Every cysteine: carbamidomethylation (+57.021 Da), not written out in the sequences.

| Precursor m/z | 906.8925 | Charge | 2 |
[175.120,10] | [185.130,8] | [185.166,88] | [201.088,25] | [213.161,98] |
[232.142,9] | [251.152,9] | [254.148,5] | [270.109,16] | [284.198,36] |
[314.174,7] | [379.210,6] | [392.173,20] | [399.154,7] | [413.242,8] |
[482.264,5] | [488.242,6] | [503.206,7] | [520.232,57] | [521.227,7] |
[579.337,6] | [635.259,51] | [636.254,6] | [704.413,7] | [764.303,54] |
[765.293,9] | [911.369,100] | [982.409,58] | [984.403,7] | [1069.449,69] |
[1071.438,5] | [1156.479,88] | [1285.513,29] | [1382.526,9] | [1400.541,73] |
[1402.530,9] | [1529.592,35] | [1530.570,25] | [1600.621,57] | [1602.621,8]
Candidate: VLAES[Formyl]ESSAFEDQCGR
Confidence: fairly confident
Alternative assignments: none close
Modified residues: formylation on S5 | Chemical formula: C73H113N21O31S | Calculated mass: 1811.7632 Da | Precursor error: +4.0 ppm | Explained intensity: 88% | Bond coverage: 14 of 15 | Order not shown by the fragments: V1-L2
Matched peaks: 175.120 y1, 232.142 y2, 392.173 y3, 520.232 y4, 635.259 y5, 764.303 y6, 911.369 y7, 982.409 y8, 1069.449 y9, 1156.479 y10, 1285.513 y11, 1400.541 y12, 1529.592 y13, 765.293 y13(2+), 1600.621 y14, 213.161 b2, 284.198 b3, 413.242 b4, 503.206 y4-NH3, 1382.526 y12-H2O, 185.166 a2, 185.130 internal-LA, 201.088 internal-AE, 314.174 internal-LAE

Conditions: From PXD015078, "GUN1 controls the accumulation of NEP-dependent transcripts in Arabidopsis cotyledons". This one is from Arabidopsis thaliana. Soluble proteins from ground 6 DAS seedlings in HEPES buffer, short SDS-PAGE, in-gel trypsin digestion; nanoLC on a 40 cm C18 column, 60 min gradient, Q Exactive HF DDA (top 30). Experimental condition: strain: Col-0; genotype: wild type; material: seedlings (cotyledons); treatment: none (no lincomycin); time: 6 days after sowing; extract: soluble protein fraction. Digestion protease: trypsin.